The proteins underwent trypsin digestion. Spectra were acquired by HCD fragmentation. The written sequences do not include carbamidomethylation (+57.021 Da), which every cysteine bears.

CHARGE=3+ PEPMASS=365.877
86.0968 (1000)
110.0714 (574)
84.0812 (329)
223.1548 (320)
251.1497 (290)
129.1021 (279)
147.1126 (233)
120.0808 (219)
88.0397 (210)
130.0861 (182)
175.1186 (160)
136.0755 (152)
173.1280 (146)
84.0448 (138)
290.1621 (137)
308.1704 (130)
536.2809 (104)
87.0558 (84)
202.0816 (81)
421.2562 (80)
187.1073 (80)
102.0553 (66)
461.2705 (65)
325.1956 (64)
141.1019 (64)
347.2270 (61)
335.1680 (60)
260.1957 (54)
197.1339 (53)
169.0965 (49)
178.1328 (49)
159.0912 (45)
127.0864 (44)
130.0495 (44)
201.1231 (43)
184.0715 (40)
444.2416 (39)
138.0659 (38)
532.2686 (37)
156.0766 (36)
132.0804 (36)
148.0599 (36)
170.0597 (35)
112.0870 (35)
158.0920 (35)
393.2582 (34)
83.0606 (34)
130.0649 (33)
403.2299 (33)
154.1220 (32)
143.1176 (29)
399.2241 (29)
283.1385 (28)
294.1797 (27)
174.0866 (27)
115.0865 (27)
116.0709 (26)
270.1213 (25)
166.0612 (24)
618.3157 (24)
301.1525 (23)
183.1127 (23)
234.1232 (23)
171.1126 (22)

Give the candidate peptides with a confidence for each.
HIGIDVNSIK
Conf.: 0.99

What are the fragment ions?
y1 147.1126 | y2 260.1957 | y3 347.2270 | y4 461.2705 | b2 251.1497 | b3 308.1704 | b4 421.2562 | b5 536.2809 | y1-H2O 129.1021 | y1-NH3 130.0861 | y4-NH3 444.2416 | b3-H2O 290.1621 | a2 223.1548 | a4 393.2582 | int. IG-CO 143.1176 | int. IG 171.1126 | int. SI-CO 173.1280 | int. NS-CO 174.0866 | int. SI-H2O 183.1127 | int. NS-H2O 184.0715 | int. SI 201.1231 | int. NS 202.0816 | int. VNS-H2O 283.1385 | int. VNS 301.1525 | int. IGID 399.2241 | imm(K-NH3) 84.0812 | imm(L/I) 86.0968 | imm(N) 87.0558 | imm(D) 88.0397 | imm(H) 110.0714

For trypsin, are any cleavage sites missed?
Zero.